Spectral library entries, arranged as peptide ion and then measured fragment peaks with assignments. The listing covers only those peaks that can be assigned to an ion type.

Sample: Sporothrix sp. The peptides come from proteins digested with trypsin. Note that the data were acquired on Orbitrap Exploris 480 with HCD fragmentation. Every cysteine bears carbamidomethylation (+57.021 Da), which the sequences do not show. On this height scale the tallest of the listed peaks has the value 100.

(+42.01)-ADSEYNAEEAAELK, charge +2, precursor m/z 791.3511
298.104 [100] "b3-H2O"
427.146 [68] "b4-H2O"
1137.544 [63] "y10"
974.480 [59] "y9"
199.072 [53] "internal SE-H2O"
229.082 [49] "b2"
860.440 [41] "y8"
316.114 [36] "b3"
789.402 [35] "y7"
185.056 [35] "internal DS-H2O"
147.113 [34] "y1"
260.197 [33] "y2"
445.156 [30] "b4"
660.360 [29] "y6"
136.076 [27] "imm(Y)"
314.099 [27] "internal DSE-H2O"
531.316 [26] "y5"
460.278 [25] "y4"
217.082 [25] "internal SE"
129.102 [24] "y1-H2O"
288.119 [22] "a3"
389.240 [17] "y3"
793.298 [15] "b7"
130.086 [15] "y1-NH3"
371.231 [15] "y3-H2O"
957.458 [13] "y9-NH3"
175.071 [12] "internal DS-CO"
1120.517 [12] "y10-NH3"
332.108 [11] "internal DSE"
1266.586 [10] "y11"
401.167 [9] "internal AEEA"
201.087 [9] "a2"
203.067 [8] "internal DS"
272.126 [8] "internal EAA"
189.087 [8] "internal SE-CO"
278.115 [8] "internal YN"
314.170 [7] "internal AEL"
Reliability: firm

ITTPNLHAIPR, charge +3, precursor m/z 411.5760
459.269 [100] "y8(2+)"
175.121 [88] "y1"
593.355 [61] "y5"
456.291 [55] "y4"
187.144 [49] "a2"
917.532 [43] "y8"
272.172 [37] "y2"
197.129 [36] "b2-H2O"
706.434 [28] "y6"
820.482 [28] "y7"
509.795 [23] "y9(2+)"
297.182 [22] "y5(2+)"
215.139 [20] "b2"
255.145 [14] "y2-NH3"
385.256 [12] "y3"
Reliability: firm